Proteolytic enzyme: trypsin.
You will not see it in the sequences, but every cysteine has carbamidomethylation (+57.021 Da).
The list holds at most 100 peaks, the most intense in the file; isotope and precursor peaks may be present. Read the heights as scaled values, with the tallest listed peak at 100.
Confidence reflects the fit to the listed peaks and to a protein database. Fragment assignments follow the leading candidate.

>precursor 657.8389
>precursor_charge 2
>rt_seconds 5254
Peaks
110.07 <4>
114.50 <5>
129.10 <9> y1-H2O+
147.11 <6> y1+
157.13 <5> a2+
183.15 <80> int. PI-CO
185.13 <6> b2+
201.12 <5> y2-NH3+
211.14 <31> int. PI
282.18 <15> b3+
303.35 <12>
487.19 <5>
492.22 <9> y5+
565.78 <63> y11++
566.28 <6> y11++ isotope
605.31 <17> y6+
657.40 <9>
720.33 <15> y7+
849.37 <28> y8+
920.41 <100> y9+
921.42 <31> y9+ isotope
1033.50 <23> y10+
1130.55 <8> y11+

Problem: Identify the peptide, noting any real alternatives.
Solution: LAPIAEDLGCGAK
Reliability: 0.99
Also possible: none

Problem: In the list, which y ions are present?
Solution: y1, y5, y6, y7, y8, y9, y10 and y11.